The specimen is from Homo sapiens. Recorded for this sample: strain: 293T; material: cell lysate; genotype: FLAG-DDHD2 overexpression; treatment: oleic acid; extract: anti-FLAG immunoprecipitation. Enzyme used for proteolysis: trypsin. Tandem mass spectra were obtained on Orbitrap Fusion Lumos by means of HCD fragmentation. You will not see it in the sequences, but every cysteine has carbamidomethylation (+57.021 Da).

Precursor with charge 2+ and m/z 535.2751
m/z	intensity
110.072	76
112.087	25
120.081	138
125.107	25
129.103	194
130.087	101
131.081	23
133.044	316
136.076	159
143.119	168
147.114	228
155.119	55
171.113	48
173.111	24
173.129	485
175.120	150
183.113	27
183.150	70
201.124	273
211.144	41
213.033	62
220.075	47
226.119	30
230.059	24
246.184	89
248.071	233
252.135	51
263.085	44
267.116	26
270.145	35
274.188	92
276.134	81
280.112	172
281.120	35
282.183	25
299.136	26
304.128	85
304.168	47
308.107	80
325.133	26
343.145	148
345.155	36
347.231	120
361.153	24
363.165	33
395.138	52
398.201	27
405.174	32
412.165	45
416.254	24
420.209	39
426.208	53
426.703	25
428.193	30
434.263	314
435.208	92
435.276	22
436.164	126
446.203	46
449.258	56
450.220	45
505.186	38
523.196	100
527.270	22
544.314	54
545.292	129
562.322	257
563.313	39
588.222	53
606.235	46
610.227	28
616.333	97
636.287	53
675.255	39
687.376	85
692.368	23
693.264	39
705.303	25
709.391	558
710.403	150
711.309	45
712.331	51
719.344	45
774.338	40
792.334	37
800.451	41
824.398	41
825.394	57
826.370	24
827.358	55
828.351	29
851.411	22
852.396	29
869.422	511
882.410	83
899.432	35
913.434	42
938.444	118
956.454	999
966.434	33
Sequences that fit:
1. ISCFQSTVK: 0.99
PTMs: only the fixed ones | Bond coverage: 8 of 8 | Source protein: WD repeat-containing protein 41 (WDR41, Q9HAD4) | Location: 129-137 | Species: Homo sapiens | Precursor neutral mass: 1068.536 Da | Residues the ladder does not order: none
Annotation: 956.45 -> y8+, 709.39 -> y6+, 869.42 -> y7+, 173.13 -> a2+, 133.04 -> immonium C(cam), 434.26 -> y4+, 201.12 -> b2+, 562.32 -> y5+, 248.07 -> internal SC, 147.11 -> y1+, 129.10 -> y1-H2O+, 280.11 -> internal CF-CO, 343.15 -> b3-H2O+, 120.08 -> immonium F, 545.29 -> y5-NH3+, 436.16 -> internal CFQ, 347.23 -> y3+, 938.44 -> y8-H2O+, 130.09 -> y1-NH3+, 523.20 -> internal SCFQ, 246.18 -> y2+, 276.13 -> internal FQ, 308.11 -> internal CF, 544.31 -> y5-H2O+, 636.29 -> b5+, 426.21 -> y7-H2O++, 395.14 -> internal SCF, 220.08 -> internal SC-CO, 345.16 -> internal FQS-H2O, 363.17 -> internal FQS, 852.40 -> y7-NH3+, 183.11 -> b2-H2O+, 705.30 -> b6-H2O+, 426.70 -> y7-NH3++, 361.15 -> b3+, 416.25 -> y4-H2O+, 230.06 -> internal SC-H2O, 692.37 -> y6-NH3+, 851.41 -> y7-H2O+